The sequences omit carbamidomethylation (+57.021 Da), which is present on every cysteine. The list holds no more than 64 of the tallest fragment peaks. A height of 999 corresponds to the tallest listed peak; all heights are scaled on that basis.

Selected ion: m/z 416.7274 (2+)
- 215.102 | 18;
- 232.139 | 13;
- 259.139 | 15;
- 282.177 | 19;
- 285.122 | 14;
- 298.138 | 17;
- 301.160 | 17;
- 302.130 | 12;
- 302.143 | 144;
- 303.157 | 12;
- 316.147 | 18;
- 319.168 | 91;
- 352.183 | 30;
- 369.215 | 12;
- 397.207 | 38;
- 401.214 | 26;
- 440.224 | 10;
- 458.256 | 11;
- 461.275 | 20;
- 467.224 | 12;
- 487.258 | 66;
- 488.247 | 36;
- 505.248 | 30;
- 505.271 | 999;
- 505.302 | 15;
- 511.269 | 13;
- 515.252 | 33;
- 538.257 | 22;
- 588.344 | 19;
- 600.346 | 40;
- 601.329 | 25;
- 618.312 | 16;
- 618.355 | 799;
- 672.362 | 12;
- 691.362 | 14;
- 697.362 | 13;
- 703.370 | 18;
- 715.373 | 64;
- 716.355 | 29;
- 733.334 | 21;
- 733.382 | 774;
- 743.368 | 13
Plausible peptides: {"VDLSVSGR": 0.99}
Mods: none | Calculated mass: 831.4450 Da | Precursor mass error: -5.7 ppm | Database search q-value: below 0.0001 | Residues whose order the peaks leave open: S4-V5, G7-R8
Fragment ions: 215.102 -> b2; 232.139 -> y2; 298.138 -> int(DLS-H2O); 301.160 -> y3-H2O; 302.143 -> y3-NH3; 316.147 -> int(DLS); 319.168 -> y3; 397.207 -> b4-H2O; 401.214 -> y4-NH3; 487.258 -> y5-H2O; 488.247 -> y5-NH3; 505.271 -> y5; 600.346 -> y6-H2O; 618.355 -> y6; 715.373 -> y7-H2O; 716.355 -> y7-NH3; 733.382 -> y7

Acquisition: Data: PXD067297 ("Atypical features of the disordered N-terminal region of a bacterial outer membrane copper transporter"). This one is from Caulobacter vibrioides NA1000. Experimental condition: strain: NA1000; medium: PYE. The peptides result from digestion with trypsin. MS instrument: timsTOF Pro.